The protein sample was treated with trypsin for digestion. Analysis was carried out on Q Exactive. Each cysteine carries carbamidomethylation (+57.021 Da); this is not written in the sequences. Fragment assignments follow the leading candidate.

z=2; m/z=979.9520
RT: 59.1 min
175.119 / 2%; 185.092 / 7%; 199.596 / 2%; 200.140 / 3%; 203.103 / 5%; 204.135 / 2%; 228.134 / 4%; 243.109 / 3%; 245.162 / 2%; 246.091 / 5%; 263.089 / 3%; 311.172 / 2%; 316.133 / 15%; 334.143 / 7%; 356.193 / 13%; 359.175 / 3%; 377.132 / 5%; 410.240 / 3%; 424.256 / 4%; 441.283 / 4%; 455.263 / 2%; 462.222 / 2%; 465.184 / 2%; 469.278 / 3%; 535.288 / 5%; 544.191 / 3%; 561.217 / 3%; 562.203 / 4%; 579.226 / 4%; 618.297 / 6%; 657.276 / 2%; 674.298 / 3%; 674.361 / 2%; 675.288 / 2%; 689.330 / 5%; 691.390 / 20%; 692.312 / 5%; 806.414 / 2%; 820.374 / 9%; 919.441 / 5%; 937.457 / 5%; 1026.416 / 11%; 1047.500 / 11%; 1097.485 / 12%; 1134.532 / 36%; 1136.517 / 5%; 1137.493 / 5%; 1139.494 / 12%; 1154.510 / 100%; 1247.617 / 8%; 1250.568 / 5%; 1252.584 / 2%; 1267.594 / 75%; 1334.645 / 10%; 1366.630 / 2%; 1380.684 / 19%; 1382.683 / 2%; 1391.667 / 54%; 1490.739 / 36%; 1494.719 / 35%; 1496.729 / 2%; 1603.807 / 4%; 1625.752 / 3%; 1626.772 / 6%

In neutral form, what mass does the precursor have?
Take the m/z, subtract 1.00728, multiply what remains by 2, and you get 1957.889 Da.

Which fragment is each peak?
y2 = 204.14 | y5 = 535.29 | y6 = 691.39 | y7 = 806.41 | y8 = 937.46 | y9 = 1097.49 | y10 = 1154.51 | y11 = 1267.59 | y12 = 1380.68 | y13 = 1494.72 | y14 = 1625.75 | b2 = 203.10 | b3 = 334.14 | b4 = 465.18 | b5 = 579.23 | b6 = 692.31 | y6-NH3 = 674.36 | y8-H2O = 919.44 | y11-NH3 = 1250.57 | b2-H2O = 185.09 | b3-H2O = 316.13 | b5-H2O = 561.22 | b5-NH3 = 562.20 | b6-H2O = 674.30 | b6-NH3 = 675.29 | int(NI-CO) = 200.14 | int(NI) = 228.13 | int(MN) = 246.09 | int(MM) = 263.09 | int(MNI) = 359.18 | int(MMN) = 377.13

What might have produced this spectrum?
TTMMNIIGCMDRPSFGK - confident, 99%